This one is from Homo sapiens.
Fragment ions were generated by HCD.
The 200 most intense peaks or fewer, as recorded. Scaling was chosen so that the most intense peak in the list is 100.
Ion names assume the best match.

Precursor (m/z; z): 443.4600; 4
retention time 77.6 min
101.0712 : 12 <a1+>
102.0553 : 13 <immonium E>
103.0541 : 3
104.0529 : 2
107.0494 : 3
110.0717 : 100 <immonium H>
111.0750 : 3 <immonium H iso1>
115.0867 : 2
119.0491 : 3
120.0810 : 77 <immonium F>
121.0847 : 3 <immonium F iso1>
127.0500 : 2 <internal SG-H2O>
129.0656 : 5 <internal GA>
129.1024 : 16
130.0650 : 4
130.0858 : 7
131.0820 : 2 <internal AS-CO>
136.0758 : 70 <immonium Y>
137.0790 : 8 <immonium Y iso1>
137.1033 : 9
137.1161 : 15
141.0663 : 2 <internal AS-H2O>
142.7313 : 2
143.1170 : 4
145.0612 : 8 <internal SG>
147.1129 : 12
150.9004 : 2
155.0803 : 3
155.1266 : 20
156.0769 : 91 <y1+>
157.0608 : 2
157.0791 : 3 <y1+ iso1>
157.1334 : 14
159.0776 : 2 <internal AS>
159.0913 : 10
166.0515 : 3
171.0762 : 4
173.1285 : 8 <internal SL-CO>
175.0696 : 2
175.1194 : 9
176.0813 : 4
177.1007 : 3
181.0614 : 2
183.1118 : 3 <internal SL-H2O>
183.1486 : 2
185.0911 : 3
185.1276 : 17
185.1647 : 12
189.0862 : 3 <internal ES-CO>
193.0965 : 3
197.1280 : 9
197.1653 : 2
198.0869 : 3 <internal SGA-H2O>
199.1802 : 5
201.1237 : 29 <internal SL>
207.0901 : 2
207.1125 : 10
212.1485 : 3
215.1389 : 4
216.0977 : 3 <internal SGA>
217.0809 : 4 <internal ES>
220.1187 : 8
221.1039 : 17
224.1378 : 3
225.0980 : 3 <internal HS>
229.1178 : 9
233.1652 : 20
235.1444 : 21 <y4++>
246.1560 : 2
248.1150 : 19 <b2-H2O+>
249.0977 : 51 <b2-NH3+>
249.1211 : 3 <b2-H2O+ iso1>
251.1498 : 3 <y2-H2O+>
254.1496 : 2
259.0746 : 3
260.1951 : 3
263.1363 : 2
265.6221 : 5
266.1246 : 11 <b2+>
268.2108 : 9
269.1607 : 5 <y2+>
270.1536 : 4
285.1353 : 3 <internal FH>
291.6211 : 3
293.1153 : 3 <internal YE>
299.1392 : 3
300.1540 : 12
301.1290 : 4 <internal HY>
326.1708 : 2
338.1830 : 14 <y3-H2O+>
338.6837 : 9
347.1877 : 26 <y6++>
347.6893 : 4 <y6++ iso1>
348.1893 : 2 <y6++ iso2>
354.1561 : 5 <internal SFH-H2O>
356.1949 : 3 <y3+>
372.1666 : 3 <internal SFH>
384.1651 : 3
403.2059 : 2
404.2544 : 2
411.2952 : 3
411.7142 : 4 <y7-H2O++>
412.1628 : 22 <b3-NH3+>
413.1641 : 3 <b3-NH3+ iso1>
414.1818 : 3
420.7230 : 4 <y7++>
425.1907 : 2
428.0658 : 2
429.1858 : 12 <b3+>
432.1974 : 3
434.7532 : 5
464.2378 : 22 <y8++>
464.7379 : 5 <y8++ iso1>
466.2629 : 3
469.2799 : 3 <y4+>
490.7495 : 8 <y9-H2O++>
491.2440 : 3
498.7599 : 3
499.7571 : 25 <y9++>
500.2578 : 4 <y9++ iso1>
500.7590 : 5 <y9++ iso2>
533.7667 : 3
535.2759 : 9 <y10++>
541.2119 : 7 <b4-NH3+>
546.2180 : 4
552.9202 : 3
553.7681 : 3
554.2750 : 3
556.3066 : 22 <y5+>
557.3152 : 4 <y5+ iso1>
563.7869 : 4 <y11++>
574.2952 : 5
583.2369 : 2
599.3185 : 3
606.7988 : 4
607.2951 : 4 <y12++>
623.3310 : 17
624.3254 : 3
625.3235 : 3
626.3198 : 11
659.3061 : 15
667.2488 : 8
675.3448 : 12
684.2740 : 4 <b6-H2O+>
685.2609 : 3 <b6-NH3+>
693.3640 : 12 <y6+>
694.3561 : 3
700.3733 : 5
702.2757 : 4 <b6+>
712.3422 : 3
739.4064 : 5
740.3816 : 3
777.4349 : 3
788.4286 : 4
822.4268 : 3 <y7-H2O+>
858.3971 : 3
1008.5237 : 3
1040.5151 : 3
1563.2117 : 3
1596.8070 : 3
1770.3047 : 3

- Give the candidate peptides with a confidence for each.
  QHYESGAASFHSLSLH
Match probability: 99%
Competing matches: none